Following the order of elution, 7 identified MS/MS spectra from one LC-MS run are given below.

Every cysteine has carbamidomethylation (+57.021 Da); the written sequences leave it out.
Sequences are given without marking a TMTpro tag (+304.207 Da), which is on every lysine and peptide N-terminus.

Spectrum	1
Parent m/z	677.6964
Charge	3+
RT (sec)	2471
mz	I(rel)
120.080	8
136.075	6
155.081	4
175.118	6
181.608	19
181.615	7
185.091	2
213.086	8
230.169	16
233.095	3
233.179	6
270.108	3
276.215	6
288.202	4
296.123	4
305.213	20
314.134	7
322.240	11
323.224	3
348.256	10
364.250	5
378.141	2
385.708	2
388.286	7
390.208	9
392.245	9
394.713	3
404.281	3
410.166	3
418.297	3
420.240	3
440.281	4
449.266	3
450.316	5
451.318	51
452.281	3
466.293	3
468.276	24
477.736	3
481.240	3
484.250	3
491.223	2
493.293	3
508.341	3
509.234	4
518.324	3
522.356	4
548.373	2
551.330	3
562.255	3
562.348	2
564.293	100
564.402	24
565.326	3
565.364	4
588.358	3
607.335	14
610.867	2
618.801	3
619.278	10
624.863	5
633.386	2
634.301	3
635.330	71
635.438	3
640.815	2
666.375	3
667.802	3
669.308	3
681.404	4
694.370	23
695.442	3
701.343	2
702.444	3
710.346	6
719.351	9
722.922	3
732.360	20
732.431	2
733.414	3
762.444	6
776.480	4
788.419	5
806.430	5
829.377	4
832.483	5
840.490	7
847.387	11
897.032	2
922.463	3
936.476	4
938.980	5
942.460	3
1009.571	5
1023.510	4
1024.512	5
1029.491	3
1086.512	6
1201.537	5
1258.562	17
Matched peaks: 451.318 -> y1 +K, 564.402 -> y2 +I, 695.442 -> y3 +M, 468.276 -> b1 +Y, 565.326 -> b2 +P, 694.370 -> b3 +E, 922.463 -> b5 +PM, 1023.510 -> b6 +T, 440.281 -> a1, 666.375 -> a3, 136.075 -> imm(Y), 305.213 -> intact tag
Call: YPEPMTPDTMIK
Match confidence: 99%
Lower-ranked matches: nothing close
Theoretical neutral mass: 2030.0714 Da
Share of listed intensity explained: 22%
Backbone bonds with an ion: 8 of 11
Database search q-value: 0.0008
Organism: Homo sapiens
Measured neutral mass: 2030.067 Da

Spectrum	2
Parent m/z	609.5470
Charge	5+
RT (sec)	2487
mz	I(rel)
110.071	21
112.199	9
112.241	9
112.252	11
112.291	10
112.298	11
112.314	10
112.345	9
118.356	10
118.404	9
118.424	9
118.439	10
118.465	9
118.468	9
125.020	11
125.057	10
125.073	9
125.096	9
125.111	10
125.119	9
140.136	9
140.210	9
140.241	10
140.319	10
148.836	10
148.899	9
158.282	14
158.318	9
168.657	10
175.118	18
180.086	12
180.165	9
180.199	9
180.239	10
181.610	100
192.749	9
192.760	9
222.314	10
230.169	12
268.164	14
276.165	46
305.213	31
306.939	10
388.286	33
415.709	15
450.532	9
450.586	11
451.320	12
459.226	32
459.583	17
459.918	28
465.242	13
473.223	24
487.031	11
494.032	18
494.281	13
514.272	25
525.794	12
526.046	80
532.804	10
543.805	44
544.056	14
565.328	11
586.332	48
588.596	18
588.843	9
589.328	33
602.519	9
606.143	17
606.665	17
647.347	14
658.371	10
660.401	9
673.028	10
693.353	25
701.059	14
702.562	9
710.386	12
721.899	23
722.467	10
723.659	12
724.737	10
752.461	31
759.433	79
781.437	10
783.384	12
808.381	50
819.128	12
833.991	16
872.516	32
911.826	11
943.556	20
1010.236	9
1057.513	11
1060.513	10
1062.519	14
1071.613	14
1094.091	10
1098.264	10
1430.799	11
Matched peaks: 175.118 -> y1 +R, 276.165 -> y2 +T, 589.328 -> y5 +ALE, 759.433 -> y7 +GI, 872.516 -> y8 +I, 943.556 -> y9 +A, 1071.613 -> y10 +Q, 752.461 -> y11^2+ +K, 833.991 -> y12^2+ +Y, 465.242 -> b1 +C, 693.353 -> b3 +LD, 808.381 -> b4 +D, 473.223 -> b5^2+ +H, 459.918 -> b6^3+ +K, 514.272 -> b7^3+ +Y, 658.371 -> b8^3+ +K, 701.059 -> b9^3+ +Q, 724.737 -> b10^3+ +A, 781.437 -> b12^3+ +IG, 819.128 -> b13^3+ +I, 606.143 -> precursor-NH3^5+, 110.071 -> imm(H), 305.213 -> intact tag
Call: CLDDHKYKQAIGIALETR
Match confidence: 99%
Lower-ranked matches: nothing close
Theoretical neutral mass: 3042.7106 Da
Share of listed intensity explained: 34%
Backbone bonds with an ion: 14 of 17
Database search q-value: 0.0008
Organism: Homo sapiens
Measured neutral mass: 3042.699 Da

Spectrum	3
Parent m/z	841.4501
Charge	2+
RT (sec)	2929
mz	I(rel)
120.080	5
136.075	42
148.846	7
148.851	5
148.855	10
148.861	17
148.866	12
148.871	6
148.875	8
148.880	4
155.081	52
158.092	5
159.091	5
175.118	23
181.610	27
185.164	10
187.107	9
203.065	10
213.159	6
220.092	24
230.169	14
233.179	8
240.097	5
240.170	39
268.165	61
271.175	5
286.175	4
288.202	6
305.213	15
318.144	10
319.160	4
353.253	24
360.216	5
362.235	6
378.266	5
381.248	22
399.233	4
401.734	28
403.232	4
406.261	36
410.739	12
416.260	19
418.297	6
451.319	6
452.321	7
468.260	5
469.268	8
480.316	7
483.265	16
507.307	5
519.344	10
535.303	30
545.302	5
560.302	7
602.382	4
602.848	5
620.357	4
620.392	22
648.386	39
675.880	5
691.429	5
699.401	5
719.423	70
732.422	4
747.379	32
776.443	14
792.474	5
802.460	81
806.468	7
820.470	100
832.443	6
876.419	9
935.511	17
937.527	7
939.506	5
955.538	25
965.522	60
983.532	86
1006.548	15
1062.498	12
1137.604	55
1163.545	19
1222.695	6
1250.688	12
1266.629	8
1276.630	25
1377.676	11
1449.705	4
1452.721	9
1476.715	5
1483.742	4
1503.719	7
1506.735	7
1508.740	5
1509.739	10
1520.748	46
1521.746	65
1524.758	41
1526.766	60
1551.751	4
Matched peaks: 175.118 -> y1 +R, 288.202 -> y2 +I, 416.260 -> y3 +Q, 545.302 -> y4 +E, 747.379 -> y6 +AM, 876.419 -> y7 +E, 1062.498 -> y8 +W, 1163.545 -> y9 +T, 1276.630 -> y10 +L, 406.261 -> b1 +T, 519.344 -> b2 +L, 620.392 -> b3 +T, 806.468 -> b4 +W, 935.511 -> b5 +E, 1006.548 -> b6 +A, 1266.629 -> b8 +ME, 158.092 -> y1-NH3, 271.175 -> y2-NH3, 399.233 -> y3-NH3, 602.382 -> b3-H2O, 378.266 -> a1, 832.443 -> precursor-H2O^2+, 159.091 -> imm(W), 305.213 -> intact tag
Call: TLTWEAMEQIR
Match confidence: 99%
Lower-ranked matches: nothing close
Theoretical neutral mass: 1680.8830 Da
Share of listed intensity explained: 18%
Backbone bonds with an ion: 10 of 10
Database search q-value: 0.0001
Organism: Homo sapiens
Measured neutral mass: 1680.886 Da

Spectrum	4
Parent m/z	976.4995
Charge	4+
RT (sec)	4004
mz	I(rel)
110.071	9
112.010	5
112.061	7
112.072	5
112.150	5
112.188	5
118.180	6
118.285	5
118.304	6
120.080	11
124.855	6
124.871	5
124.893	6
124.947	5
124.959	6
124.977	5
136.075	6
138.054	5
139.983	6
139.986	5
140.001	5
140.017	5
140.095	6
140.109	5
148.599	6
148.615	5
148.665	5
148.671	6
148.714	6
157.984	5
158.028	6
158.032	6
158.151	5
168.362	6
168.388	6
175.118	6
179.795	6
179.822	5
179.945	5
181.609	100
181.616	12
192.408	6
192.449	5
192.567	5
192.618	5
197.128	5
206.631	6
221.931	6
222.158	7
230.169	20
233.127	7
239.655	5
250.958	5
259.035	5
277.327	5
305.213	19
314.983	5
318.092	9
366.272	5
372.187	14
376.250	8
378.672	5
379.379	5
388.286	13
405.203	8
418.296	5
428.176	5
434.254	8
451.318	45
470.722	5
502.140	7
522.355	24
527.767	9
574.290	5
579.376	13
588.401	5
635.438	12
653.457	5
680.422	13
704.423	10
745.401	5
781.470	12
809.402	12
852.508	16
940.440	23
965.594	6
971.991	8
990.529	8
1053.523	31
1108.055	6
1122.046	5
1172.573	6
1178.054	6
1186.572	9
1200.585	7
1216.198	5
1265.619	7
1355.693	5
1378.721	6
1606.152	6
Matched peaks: 451.318 -> y1 +K, 522.355 -> y2 +A, 635.438 -> y3 +L, 418.296 -> b1 +L, 588.401 -> b3 +GL, 990.529 -> b6 +NQC, 1265.619 -> b9 +MSG, 971.991 -> b15^2+, 1053.523 -> b16^2+ +Y, 1122.046 -> b17^2+ +H, 1186.572 -> b18^2+ +E, 1178.054 -> b18-NH3^2+, 110.071 -> imm(H), 120.080 -> imm(F), 136.075 -> imm(Y), 305.213 -> intact tag
Call: LGLNQCMSGIINHEAYHEVPYTTSFTLAK
Match confidence: 90%
Lower-ranked matches: nothing close
Theoretical neutral mass: 3901.9992 Da
Share of listed intensity explained: 24%
Backbone bonds with an ion: 11 of 28
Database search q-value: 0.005
Organism: Homo sapiens
Measured neutral mass: 3901.969 Da

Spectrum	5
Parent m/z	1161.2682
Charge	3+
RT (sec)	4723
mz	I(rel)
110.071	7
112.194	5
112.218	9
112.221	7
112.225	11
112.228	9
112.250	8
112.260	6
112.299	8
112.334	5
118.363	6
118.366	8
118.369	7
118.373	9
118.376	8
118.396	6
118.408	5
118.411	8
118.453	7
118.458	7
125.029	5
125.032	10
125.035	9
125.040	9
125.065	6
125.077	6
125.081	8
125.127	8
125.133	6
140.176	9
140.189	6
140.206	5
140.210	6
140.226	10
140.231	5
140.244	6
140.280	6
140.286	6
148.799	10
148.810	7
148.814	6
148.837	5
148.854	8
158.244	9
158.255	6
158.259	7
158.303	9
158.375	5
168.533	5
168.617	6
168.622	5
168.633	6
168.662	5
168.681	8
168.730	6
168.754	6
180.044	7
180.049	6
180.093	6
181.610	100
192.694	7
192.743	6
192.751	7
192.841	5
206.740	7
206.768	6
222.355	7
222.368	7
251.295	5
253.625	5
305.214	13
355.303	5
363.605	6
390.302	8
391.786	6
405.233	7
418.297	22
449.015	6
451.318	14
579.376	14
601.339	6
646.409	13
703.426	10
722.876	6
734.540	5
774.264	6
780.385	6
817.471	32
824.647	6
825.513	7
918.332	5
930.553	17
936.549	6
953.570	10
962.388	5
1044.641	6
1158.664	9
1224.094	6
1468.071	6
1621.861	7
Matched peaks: 451.318 -> y1 +K, 579.376 -> y2 +Q, 825.513 -> y4 +FV, 953.570 -> y5 +Q, 418.297 -> b1 +L, 646.409 -> b3 +LD, 703.426 -> b4 +G, 817.471 -> b5 +N, 930.553 -> b6 +L, 1158.664 -> b8 +LD, 936.549 -> y5-NH3, 390.302 -> a1, 110.071 -> imm(H), 305.214 -> intact tag
Call: LLDGNLLDGQAEVFGSDDDHIQFVQK
Match confidence: 90%
Lower-ranked matches: nothing close
Theoretical neutral mass: 3480.8022 Da
Share of listed intensity explained: 21%
Backbone bonds with an ion: 10 of 25
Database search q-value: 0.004
Organism: Homo sapiens
Measured neutral mass: 3480.783 Da

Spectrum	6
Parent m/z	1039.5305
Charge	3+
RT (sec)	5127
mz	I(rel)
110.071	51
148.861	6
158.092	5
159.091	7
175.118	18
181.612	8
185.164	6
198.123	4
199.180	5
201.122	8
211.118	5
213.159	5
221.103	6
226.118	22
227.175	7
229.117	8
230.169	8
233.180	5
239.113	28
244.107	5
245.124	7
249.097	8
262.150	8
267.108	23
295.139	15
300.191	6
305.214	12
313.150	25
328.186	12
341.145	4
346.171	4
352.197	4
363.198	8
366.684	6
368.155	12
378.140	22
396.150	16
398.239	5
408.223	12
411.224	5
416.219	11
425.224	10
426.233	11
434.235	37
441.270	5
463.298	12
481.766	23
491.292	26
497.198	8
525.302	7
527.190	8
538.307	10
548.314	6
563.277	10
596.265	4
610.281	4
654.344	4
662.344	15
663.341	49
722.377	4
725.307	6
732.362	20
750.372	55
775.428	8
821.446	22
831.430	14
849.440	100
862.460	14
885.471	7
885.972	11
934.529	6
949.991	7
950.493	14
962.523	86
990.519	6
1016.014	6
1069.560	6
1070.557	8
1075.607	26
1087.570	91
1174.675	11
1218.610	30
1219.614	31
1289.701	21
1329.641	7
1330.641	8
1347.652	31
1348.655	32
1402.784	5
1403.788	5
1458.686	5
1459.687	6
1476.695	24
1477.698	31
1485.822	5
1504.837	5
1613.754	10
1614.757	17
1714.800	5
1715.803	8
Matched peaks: 175.118 -> y1 +R, 262.150 -> y2 +S, 363.198 -> y3 +T, 434.235 -> y4 +A, 563.277 -> y5 +E, 662.344 -> y6 +V, 775.428 -> y7 +I, 862.460 -> y8 +S, 990.519 -> y9 +Q, 1087.570 -> y10 +P, 1218.610 -> y11 +M, 1347.652 -> y12 +E, 1476.695 -> y13 +E, 1613.754 -> y14 +H, 1714.800 -> y15 +T, 491.292 -> b1 +W, 548.314 -> b2 +G, 663.341 -> b3 +D, 750.372 -> b4 +S, 849.440 -> b5 +V, 962.523 -> b6 +L, 1075.607 -> b7 +L, 1174.675 -> b8 +V, 1289.701 -> b9 +D, 1402.784 -> b10 +L, 885.471 -> b13^2+ +THE, 949.991 -> b14^2+ +E, 158.092 -> y1-NH3, 245.124 -> y2-NH3, 346.171 -> y3-NH3, 416.219 -> y4-H2O, 1069.560 -> y10-H2O, 1329.641 -> y12-H2O, 1458.686 -> y13-H2O, 732.362 -> b4-H2O, 831.430 -> b5-H2O, 1485.822 -> b11-H2O, 1219.614 -> b19-NH3^2+, 463.298 -> a1, 722.377 -> a4, 821.446 -> a5, 934.529 -> a6, 185.164 -> internal VL-CO, 198.123 -> internal PQ-CO, 199.180 -> internal LL-CO, 201.122 -> internal SI, 211.118 -> internal TH-CO, 213.159 -> internal VL, 221.103 -> internal TH-H2O, 226.118 -> internal PQ, 227.175 -> internal LL, 229.117 -> internal DL, 239.113 -> internal TH, 249.097 -> internal HE-H2O, 267.108 -> internal HE, 295.139 -> internal PQS-H2O, 300.191 -> internal SVL, 313.150 -> internal PQS, 328.186 -> internal LVD, 352.197 -> internal LTH, 368.155 -> internal THE, 378.140 -> internal HEE-H2O, 396.150 -> internal HEE, 426.233 -> internal PQSI, 441.270 -> internal LLVD, 497.198 -> internal THEE, 525.302 -> internal PQSIV, 527.190 -> internal HEEM, 654.344 -> internal PQSIVE, 110.071 -> imm(H), 159.091 -> imm(W), 305.214 -> intact tag, 885.972 -> b13^2+ M+1, 950.493 -> b14^2+ M+1, 1070.557 -> y10-H2O M+1, 1330.641 -> y12-H2O M+1, 1348.655 -> y12 M+1, 1403.788 -> b10 M+1, 1459.687 -> y13-H2O M+1, 1477.698 -> y13 M+1, 1614.757 -> y14 M+1, 1715.803 -> y15 M+1
Call: WGDSVLLVDLTHEEMPQSIVEATSR
Match confidence: 99%
Lower-ranked matches: nothing close
Theoretical neutral mass: 3115.5821 Da
Share of listed intensity explained: 91%
Backbone bonds with an ion: 24 of 24
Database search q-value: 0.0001
Organism: Homo sapiens
Measured neutral mass: 3115.570 Da

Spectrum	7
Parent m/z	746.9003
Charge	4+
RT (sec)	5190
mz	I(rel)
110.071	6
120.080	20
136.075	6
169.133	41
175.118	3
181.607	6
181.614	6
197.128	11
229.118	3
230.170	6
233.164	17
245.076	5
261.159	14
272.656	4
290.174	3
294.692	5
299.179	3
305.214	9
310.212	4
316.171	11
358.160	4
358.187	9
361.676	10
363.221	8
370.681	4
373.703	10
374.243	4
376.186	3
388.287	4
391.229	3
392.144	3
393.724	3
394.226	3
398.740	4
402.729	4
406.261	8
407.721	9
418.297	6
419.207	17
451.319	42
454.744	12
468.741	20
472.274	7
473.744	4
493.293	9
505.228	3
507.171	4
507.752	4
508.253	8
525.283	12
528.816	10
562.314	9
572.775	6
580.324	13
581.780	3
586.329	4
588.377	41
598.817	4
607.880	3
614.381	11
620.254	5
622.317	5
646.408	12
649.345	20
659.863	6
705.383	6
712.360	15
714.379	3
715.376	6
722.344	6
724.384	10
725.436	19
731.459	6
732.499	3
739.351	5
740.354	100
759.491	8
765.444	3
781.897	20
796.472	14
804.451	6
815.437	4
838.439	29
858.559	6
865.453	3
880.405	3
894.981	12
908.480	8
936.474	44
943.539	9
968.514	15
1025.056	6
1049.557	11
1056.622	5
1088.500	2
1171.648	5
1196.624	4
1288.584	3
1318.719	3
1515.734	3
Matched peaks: 451.319 -> y1 +K, 588.377 -> y2 +H, 294.692 -> y2^2+, 725.436 -> y3 +H, 363.221 -> y3^2+, 796.472 -> y4 +A, 398.740 -> y4^2+, 943.539 -> y5 +F, 472.274 -> y5^2+, 1056.622 -> y6 +L, 528.816 -> y6^2+, 1171.648 -> y7 +D, 586.329 -> y7^2+, 1318.719 -> y8 +F, 659.863 -> y8^2+, 724.384 -> y9^2+ +E, 781.897 -> y10^2+ +D, 838.439 -> y11^2+ +L, 894.981 -> y12^2+ +I, 968.514 -> y13^2+ +F, 1025.056 -> y14^2+ +I, 406.261 -> b1 +T, 493.293 -> b2 +S, 580.324 -> b3 +S, 740.354 -> b4 +C, 936.474 -> b6 +PV, 1049.557 -> b7 +I, 1196.624 -> b8 +F, 715.376 -> y9-H2O^2+, 562.314 -> b3-H2O, 722.344 -> b4-H2O, 712.360 -> a4, 908.480 -> a6, 169.133 -> internal PV-CO, 197.128 -> internal PV, 229.118 -> internal LD, 233.164 -> internal IF-CO, 245.076 -> internal DE, 261.159 -> internal IF, 310.212 -> internal PVI, 358.160 -> internal LDE, 374.243 -> internal IFI, 376.186 -> internal FDL, 392.144 -> internal DEF, 505.228 -> internal LDEF, 507.171 -> internal DEFD, 110.071 -> imm(H), 120.080 -> imm(F), 305.214 -> intact tag
Call: TSSCPVIFILDEFDLFAHHK
Match confidence: 99%
Lower-ranked matches: nothing close
Theoretical neutral mass: 2983.5763 Da
Share of listed intensity explained: 67%
Backbone bonds with an ion: 18 of 19
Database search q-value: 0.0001
Organism: Homo sapiens
Measured neutral mass: 2983.572 Da

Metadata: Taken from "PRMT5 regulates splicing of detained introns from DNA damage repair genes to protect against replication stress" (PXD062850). Species of origin: Homo sapiens. Sample details: material: Merkel cell carcinoma cells. Protease: trypsin. Spectra were recorded on Orbitrap Eclipse using HCD fragmentation.